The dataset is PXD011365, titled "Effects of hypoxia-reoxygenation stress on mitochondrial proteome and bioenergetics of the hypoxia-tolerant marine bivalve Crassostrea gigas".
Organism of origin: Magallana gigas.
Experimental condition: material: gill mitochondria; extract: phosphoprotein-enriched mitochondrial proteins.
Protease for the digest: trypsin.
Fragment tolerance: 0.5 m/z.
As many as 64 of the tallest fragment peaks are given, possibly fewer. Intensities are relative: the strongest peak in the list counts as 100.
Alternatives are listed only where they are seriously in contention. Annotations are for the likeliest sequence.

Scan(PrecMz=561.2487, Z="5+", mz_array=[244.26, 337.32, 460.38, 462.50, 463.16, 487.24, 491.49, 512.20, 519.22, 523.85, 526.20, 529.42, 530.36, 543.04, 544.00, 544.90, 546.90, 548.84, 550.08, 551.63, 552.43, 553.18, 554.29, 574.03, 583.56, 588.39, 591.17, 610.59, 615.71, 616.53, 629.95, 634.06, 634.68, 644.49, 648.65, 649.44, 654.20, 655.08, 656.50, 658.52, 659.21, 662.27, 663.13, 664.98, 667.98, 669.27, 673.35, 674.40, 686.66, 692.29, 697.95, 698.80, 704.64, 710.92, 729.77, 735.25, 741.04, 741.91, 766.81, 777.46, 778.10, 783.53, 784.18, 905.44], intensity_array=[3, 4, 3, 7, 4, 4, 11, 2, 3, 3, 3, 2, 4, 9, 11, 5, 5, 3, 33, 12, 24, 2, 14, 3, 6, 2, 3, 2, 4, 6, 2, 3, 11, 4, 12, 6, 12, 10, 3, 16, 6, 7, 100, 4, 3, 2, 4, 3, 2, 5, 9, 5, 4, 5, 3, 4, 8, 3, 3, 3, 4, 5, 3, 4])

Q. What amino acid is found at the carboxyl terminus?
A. Lysine (K)

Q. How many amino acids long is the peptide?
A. Length: 27 residues.

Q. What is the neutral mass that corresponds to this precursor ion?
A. The neutral mass is 2801.207 Da, from (m/z − 1.00728) × 5.

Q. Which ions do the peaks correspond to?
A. 487.24 (y4); 673.35 (y6); 554.29 (y15+++); 697.95 (y19+++)

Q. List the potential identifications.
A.
  GPGGGEQEEDGEKKEEGEGTEGEDKPK	99%

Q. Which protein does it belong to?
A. EF-hand domain-containing protein (A0A8W8IG65), residues 576 to 602 (shared; other genes: 2).